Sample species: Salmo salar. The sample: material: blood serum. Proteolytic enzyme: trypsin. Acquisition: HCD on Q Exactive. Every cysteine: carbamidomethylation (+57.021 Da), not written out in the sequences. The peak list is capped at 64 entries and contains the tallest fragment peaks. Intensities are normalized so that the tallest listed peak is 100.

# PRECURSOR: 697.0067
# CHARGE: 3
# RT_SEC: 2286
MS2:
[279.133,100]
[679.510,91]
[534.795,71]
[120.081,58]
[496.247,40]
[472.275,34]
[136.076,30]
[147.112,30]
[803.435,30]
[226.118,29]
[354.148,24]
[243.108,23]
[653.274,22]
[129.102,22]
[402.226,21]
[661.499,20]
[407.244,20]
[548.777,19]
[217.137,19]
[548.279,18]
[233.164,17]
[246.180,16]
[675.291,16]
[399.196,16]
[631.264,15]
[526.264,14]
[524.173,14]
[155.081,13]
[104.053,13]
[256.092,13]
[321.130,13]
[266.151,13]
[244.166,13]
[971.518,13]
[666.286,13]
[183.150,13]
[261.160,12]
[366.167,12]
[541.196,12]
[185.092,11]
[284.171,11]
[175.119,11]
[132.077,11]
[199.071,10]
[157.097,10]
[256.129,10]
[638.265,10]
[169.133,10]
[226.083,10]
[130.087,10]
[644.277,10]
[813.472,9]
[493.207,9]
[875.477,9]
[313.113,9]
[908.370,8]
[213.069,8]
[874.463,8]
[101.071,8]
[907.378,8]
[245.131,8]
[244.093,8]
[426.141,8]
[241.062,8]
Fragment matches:
101.071,immonium Q
120.081,immonium F
175.119,y(1)
199.071,b(2)
256.092,b(3)
256.129,int. PGT
266.151,int. PPA
313.113,b(4)
402.226,y(7)²⁺
524.173,b(6)-NH3
534.795,y(10)²⁺
541.196,b(6)
638.265,b(7)
803.435,y(7)
874.463,y(8)
971.518,y(9)
Putative IDs: {"TN[-17.0265]GGNNPQPGTPPAPSSPFLR": "70%"}
Precursor neutral mass: 2087.998 Da